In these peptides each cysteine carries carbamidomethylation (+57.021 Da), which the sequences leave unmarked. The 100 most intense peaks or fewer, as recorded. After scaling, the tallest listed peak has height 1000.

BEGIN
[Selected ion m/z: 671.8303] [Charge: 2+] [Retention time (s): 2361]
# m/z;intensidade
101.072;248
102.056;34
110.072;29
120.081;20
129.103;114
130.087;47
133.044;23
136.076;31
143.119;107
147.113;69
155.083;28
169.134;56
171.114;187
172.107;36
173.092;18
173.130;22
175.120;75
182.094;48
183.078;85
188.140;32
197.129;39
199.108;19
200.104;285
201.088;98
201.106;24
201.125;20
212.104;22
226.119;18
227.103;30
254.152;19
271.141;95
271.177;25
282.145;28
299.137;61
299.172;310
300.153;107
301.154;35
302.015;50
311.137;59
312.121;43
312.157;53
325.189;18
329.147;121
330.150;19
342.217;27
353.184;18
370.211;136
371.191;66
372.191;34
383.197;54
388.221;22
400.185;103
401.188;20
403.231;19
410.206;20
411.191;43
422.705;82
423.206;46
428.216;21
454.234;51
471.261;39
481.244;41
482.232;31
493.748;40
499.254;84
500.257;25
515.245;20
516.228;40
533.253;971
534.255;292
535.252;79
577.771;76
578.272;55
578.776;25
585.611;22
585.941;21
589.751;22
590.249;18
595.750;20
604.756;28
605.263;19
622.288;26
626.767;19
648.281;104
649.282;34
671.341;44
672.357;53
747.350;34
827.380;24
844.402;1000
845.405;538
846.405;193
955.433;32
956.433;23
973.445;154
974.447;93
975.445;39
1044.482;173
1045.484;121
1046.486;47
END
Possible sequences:
1) VAQAQ[+0.9840]PVDPTCR, 0.99
Intensity explained: 79%
Observed mass: 1341.646 Da
Order taken from the database: P9-C11
Fragment annotation: y1+ = 175.120; y4+ = 533.253; y5+ = 648.281; y6+ = 747.350; y7+ = 844.402; y7++ = 422.705; y8+ = 973.445; y9+ = 1044.482; y11++ = 622.288; b2+ = 171.114; b3+ = 299.172; b4+ = 370.211; b5+ = 499.254; y4-H2O+ = 515.245; y4-NH3+ = 516.228; y7-NH3+ = 827.380; y8-H2O+ = 955.433; y10-H2O++ = 577.771; b3-NH3+ = 282.145; b4-NH3+ = 353.184; b5-H2O+ = 481.244; b5-NH3+ = 482.232; a2+ = 143.119; a3+ = 271.177; a4+ = 342.217; a5+ = 471.261; internal PV-CO = 169.134; internal AQ-CO = 172.107; internal AQ[+0.9840]-CO = 173.092; internal PV = 197.129; internal PT = 199.108; internal AQ = 200.104; internal AQ[+0.9840] = 201.088; internal Q[+0.9840]P = 227.103; internal AQA = 271.141; internal PVD = 312.157; internal QAQ[+0.9840] = 329.147; internal AQAQ[+0.9840] = 400.185; Imm-Q = 101.072; Imm-C(cam) = 133.044; internal AQ isotope = 201.106; internal QAQ[+0.9840] isotope = 330.150; internal AQAQ[+0.9840] isotope = 401.188; y7++ isotope = 423.206; b5+ isotope = 500.257; y4+ isotope = 534.255; y10-H2O++ isotope = 578.272; y10-H2O++ 2nd isotope = 578.776; y5+ isotope = 649.282; y7+ isotope = 845.405; y7+ 2nd isotope = 846.405; y8-H2O+ isotope = 956.433; y8+ isotope = 974.447; y8+ 2nd isotope = 975.445; y9+ isotope = 1045.484; y9+ 2nd isotope = 1046.486

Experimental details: The analysed material came from Homo sapiens. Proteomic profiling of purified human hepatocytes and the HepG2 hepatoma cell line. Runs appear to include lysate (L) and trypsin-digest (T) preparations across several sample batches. Sample details: method: Q Exactive, LC-MS/MS. Protein digestion was performed with trypsin. Dissociation method: HCD.